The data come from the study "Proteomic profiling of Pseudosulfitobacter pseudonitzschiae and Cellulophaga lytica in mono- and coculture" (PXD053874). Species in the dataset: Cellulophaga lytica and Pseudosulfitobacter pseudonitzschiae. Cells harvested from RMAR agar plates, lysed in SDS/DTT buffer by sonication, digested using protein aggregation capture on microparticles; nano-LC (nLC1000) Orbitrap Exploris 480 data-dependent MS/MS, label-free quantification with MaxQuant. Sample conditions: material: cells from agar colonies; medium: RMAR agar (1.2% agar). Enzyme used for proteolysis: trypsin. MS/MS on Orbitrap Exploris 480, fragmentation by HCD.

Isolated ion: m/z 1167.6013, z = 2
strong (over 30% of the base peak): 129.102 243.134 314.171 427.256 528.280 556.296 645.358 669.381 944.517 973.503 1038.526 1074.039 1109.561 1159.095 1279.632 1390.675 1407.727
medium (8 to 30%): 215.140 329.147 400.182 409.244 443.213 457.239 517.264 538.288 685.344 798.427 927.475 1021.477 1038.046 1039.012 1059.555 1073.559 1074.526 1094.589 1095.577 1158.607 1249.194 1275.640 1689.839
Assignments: 215.140: a2, 243.134: b2, 314.171: b3, 329.147: int(QEA), 400.182: int(QEAA), 409.244: b4-18, 427.256: b4, 457.239: int(KQEA), 517.264: y5, 538.288: b5-18, 556.296: b5, 645.358: y6, 669.381: b6, 798.427: b7, 927.475: b8, 944.517: y8, 973.503: b16^2+, 1038.526: b9-17, 1059.555: y9, 1094.589: b10-18, 1158.607: precursor-18^2+, 1159.095: precursor-17^2+, 1275.640: b11, 1279.632: y11, 1390.675: b12, 1407.727: y12, 1689.839: b14
Putative peptide: ELALELEEKGYDWIKQEAAV
Confidence: very strong
Other possibilities: n/a
Mods: none
Monoisotopic mass: 2333.1791 Da
Precursor error: +3.8 ppm
Matched intensity: 73%
Bond coverage: 13 of 19
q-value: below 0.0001
Protein: FeS assembly ATPase SufC (Celly_1514, F0R9K6)
Observed mass: 2333.188 Da